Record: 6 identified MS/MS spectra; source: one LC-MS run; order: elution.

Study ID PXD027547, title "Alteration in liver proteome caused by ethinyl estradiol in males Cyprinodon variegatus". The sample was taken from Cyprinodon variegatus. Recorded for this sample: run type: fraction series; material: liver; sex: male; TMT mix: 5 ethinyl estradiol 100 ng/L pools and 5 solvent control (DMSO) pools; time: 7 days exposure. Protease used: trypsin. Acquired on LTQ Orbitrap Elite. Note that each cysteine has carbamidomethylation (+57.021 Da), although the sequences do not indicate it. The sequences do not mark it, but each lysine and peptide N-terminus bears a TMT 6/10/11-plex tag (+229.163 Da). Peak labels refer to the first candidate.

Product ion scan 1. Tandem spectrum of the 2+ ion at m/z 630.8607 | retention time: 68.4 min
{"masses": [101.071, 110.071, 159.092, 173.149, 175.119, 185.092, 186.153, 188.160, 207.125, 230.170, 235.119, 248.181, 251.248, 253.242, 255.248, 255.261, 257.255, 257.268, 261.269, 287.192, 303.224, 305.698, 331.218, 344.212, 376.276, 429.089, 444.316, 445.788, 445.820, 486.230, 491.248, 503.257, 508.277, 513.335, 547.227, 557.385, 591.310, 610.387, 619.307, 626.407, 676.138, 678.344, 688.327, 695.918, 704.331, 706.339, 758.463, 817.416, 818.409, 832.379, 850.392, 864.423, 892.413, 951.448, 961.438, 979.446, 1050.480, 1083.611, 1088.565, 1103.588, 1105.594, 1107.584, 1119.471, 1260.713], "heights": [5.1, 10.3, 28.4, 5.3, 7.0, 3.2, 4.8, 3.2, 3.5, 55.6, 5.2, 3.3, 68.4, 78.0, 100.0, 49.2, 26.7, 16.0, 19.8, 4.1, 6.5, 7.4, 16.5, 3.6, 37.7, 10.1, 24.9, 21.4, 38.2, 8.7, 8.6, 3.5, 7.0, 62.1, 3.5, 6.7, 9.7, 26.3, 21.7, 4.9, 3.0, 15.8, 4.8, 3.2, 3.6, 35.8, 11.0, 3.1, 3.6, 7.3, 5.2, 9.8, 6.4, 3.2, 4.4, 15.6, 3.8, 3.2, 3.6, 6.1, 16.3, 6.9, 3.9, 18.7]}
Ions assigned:
230.170: cleaved tag
1260.713: parent
331.218: b1
758.463: b5
486.230: y5-NH3
175.119: y1
557.385: b3
303.224: a1
626.407: b4-H2O
704.331: y7
503.257: y5
817.416: y8
Best hit: TLISNPSGSR
Conf.: probable, 90%
PTMs: only the fixed ones; Molecular formula: C50[13C]4H94N15[15N]O18; Calculated monoisotopic mass: 1259.7037 Da; Backbone bonds with an ion: 5 of 9; From protein: Calponin-homology (CH) domain-containing protein (A0A3Q2E459); Species: Cyprinodon variegatus
Probably co-isolated: TCQSWSAQTPHK (3+, m/z 630.33): y1 376.276, b2 491.248, y2 513.335, y3 610.387, b3 619.307, b4 706.339, b5 892.413, b6 979.446, b7 1050.480

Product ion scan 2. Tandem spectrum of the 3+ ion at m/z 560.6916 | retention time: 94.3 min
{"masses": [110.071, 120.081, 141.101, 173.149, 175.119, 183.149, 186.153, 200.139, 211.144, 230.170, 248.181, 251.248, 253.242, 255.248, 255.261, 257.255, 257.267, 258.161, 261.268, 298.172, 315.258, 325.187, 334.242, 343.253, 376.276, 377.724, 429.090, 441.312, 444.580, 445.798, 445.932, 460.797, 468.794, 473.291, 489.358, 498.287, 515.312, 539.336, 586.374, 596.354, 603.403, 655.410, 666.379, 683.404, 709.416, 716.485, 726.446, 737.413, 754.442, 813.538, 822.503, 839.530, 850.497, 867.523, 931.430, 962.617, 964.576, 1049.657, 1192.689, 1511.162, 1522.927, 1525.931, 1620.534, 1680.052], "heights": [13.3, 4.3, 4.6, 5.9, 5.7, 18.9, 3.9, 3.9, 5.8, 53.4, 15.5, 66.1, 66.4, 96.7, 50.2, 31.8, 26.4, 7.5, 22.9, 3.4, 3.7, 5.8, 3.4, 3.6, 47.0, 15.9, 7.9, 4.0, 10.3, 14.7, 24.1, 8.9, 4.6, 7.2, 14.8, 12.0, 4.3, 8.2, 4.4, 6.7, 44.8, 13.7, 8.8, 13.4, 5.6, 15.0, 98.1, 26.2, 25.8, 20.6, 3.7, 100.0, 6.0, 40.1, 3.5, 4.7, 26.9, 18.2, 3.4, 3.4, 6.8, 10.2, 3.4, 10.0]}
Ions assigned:
839.530: a6
726.446: a5
230.170: cleaved tag
376.276: y1
603.403: y3
867.523: b6
964.576: b7
737.413: b5-NH3
754.442: b5
813.538: y5
377.724: b5++
716.485: y4
489.358: y2
655.410: a4
683.404: b4
498.287: b2-NH3
1680.052: parent
666.379: b4-NH3
539.336: b8++
258.161: b2++
596.354: b9++
850.497: b6-NH3
325.187: int(PIN)
586.374: y3-NH3
515.312: b2
298.172: b3-NH3++
Best hit: ERPAAIPINIK
Conf.: confident, 98%
PTMs: only the fixed ones; Molecular formula: C71[13C]8H136N18[15N]2O19; Calculated monoisotopic mass: 1679.0500 Da; Backbone bonds with an ion: 8 of 10; From protein: non-specific serine/threonine protein kinase (A0A3Q2DLC3); Species: Cyprinodon variegatus

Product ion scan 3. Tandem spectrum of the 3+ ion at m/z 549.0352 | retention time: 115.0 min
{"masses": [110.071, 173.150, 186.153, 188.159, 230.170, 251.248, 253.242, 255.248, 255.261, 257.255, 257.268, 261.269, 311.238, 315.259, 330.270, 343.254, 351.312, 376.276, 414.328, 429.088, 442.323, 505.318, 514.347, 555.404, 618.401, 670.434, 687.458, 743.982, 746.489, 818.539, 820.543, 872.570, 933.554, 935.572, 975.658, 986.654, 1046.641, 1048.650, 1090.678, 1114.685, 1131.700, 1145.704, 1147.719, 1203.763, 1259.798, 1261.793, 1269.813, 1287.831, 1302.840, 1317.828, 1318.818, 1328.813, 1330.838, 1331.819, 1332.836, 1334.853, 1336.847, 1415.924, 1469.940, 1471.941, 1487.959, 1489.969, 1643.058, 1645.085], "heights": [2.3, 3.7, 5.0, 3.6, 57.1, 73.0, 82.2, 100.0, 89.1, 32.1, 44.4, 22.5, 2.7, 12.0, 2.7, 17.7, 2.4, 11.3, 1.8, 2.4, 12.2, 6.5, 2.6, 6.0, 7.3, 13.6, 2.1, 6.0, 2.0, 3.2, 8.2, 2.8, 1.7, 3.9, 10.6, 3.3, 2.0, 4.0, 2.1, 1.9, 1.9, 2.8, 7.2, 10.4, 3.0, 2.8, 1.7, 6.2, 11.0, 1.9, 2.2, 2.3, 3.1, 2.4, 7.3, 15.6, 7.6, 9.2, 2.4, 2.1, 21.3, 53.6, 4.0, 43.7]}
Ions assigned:
230.170: cleaved tag
1645.085: parent
343.254: b1
670.434: b4
442.323: b2
315.259: a1
376.276: y1
1302.840: y7
975.658: y4
1203.763: y6
618.401: y3
505.318: y2
555.404: b3
514.347: b5++
1090.678: y5
414.328: a2
1269.813: b7
Best hit: LVLDKLEK
Conf.: probable, 90%
PTMs: only the fixed ones; Molecular formula: C68[13C]12H140N13[15N]3O19; Calculated monoisotopic mass: 1644.0794 Da; Backbone bonds with an ion: 7 of 7; From protein: GTP cyclohydrolase 1 feedback regulatory protein (A0A3Q2GIM1); Species: Cyprinodon variegatus

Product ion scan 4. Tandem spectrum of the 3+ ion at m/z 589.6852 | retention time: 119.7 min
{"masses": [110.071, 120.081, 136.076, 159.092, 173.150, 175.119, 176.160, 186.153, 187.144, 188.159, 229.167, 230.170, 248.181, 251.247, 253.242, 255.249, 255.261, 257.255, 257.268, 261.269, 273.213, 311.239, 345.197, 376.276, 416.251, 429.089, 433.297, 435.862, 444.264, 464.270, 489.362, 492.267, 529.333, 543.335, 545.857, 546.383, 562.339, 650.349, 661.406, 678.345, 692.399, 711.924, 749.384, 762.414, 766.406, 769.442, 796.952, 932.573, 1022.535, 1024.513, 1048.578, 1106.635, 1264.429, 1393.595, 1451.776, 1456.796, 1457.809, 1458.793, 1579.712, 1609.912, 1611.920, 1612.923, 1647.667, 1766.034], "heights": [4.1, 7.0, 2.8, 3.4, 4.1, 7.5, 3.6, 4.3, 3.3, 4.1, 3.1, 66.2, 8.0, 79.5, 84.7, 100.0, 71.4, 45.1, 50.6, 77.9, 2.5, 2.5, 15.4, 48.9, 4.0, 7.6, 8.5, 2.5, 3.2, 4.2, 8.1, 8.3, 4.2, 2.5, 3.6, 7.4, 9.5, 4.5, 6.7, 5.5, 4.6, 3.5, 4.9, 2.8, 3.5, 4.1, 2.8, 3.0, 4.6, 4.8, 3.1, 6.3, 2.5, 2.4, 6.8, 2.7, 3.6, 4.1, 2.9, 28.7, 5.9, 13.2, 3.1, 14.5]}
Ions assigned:
230.170: cleaved tag
376.276: y1
345.197: b1
562.339: y3
433.297: y2
492.267: b2
120.081: imm. F
661.406: y4
1106.635: b5
678.345: b3
749.384: b4
650.349: a3
464.270: a2
711.924: y8++
159.092: imm. W
Best hit: DFWAKVEGK
Conf.: probable, 90%
PTMs: only the fixed ones; Molecular formula: C75[13C]12H134N15[15N]3O20; Calculated monoisotopic mass: 1766.0335 Da; Backbone bonds with an ion: 8 of 8; From protein: Hemoglobin subunit alpha-B-like (A0A3Q2FW46); Species: Cyprinodon variegatus

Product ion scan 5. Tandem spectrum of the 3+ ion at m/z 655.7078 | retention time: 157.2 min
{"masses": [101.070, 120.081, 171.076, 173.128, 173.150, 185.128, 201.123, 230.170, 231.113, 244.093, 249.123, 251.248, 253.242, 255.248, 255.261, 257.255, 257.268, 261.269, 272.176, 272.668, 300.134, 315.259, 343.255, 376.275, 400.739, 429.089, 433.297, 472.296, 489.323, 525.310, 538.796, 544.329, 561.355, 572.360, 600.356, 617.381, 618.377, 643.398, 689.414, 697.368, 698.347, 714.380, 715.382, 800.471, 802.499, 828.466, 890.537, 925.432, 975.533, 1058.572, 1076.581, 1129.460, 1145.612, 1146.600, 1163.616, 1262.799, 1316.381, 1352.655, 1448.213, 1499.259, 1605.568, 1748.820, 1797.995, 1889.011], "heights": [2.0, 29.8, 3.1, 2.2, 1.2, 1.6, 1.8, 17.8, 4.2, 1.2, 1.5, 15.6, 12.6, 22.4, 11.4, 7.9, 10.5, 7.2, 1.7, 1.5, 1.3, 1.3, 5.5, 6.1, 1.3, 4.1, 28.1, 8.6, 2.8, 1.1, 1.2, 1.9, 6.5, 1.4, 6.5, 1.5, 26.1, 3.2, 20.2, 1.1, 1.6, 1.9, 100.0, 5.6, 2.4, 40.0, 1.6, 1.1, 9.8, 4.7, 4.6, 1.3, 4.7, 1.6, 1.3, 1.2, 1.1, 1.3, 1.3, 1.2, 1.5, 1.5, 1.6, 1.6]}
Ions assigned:
715.382: b4
828.466: b5
120.081: imm. F
433.297: y2
618.377: y4
689.414: y5
230.170: cleaved tag
975.533: b6
472.296: b2
561.355: y3
600.356: b3
376.275: y1
800.471: a5
343.255: b1
1058.572: b7-H2O
1145.612: b8-H2O
1076.581: b7
231.113: int(FT-H2O)
802.499: y6
173.128: int(SL-CO)
101.070: imm. Q
544.329: y3-NH3
201.123: int(SL)
185.128: int(LA)
249.123: int(FT)
272.668: y3-NH3++
572.360: a3
1163.616: b8
315.259: a1
244.093: int(QD)
697.368: b4-H2O
Best hit: LEQDIFTSLAGQGK
Conf.: confident, 99%
PTMs: only the fixed ones; Molecular formula: C82[13C]8H147N19[15N]2O27; Calculated monoisotopic mass: 1964.0984 Da; Backbone bonds with an ion: 13 of 13; From protein: GDP-mannose pyrophosphorylase Aa (A0A3Q2FJ86); Species: Cyprinodon variegatus

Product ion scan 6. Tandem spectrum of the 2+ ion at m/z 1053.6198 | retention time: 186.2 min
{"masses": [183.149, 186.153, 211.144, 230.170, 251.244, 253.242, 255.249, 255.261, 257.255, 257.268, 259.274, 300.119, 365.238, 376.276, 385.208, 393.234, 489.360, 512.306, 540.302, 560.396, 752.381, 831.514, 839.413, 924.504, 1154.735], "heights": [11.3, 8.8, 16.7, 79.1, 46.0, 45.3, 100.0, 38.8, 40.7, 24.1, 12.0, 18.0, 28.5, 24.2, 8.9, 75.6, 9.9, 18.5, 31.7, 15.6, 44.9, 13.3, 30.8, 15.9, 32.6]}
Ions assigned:
230.170: cleaved tag
393.234: b1
752.381: b4
1154.735: y9
540.302: b2
839.413: b5
365.238: a1
376.276: y1
512.306: a2
300.119: int(PDS)
211.144: int(IP)
560.396: y3
831.514: y6
183.149: int(IP-CO)
489.360: y2
385.208: int(IGVD)
Best hit: YFPDSIPLIGVDALK
Conf.: confident, 99%
PTMs: only the fixed ones; Molecular formula: C95[13C]8H162N18[15N]2O26; Calculated monoisotopic mass: 2105.2178 Da; Backbone bonds with an ion: 9 of 14; From protein: Kynurenine 3-monooxygenase (KMO, A0A3Q2CHD3); Species: Cyprinodon variegatus